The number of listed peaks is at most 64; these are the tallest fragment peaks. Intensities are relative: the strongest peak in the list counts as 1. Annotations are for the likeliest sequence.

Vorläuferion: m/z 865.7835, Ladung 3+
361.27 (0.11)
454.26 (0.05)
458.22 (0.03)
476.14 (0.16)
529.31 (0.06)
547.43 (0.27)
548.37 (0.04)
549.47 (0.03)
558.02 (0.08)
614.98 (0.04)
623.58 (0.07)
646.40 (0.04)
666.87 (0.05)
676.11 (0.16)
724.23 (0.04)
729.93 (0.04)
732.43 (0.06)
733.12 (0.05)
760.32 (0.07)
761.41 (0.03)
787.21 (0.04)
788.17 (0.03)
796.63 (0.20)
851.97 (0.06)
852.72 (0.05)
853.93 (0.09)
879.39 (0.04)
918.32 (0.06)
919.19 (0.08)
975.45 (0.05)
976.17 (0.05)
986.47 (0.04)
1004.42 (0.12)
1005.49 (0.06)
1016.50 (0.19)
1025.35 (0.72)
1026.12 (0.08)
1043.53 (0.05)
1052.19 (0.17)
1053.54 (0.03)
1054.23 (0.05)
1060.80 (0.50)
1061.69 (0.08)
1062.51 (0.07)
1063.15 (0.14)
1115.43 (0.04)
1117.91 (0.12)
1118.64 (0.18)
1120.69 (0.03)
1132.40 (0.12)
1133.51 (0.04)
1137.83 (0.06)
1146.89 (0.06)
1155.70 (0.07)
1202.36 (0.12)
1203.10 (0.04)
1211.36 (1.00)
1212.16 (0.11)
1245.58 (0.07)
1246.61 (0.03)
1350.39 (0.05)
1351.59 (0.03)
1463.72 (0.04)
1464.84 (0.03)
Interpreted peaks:
y3 +GER	361.27
y4 +D	476.14
y5 +A	547.43
y6 +V	646.40
y7 +N	760.32
y9 +ED	1004.42
y10 +Q	1132.40
y11 +L	1245.58
y13^2 +NV	729.93
y21^2	1155.70
b13^2	676.11
b14 +L	1463.72
b14^2	732.43
b15^2 +Q	796.63
b18^2 +EDN	975.45
b19^2 +V	1025.35
b20^2 +A	1060.80
b21^2 +D	1117.91
b23^2 +GE	1211.36
y4-H2O	458.22
y5-H2O	529.31
y9-H2O	986.47
y10-NH3	1115.43
b5-H2O	454.26
b11-NH3	1120.69
b23-H2O^2	1202.36
b19-NH3^2 or b19-H2O^2	1016.50
y5 isotope	548.37
y7 isotope	761.41
y9 isotope	1005.49
y10 isotope	1133.51
y11 isotope	1246.61
b14 isotope	1464.84
Proposed peptide: DGLSVPLKLVDNVLQEDNVADGER (very high, 99%)
Molecular formula: C110H183N31O41
Theoretical neutral mass: 2594.3188 Da
Mass error: +3.8 ppm
Matched intensity: 70%
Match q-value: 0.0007
Protein match: Ricin B lectin domain-containing protein (M408DRAFT_328562, A0A0C2XL12)
Species: Serendipita vermifera

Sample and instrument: Sample source (organism): Serendipita vermifera MAFF 305830. Experimental condition: method: 2D LC-MS/MS, LTQ Orbitrap. The protein sample was treated with trypsin for digestion. Fragment masses are of low resolution, good to about 0.5 m/z.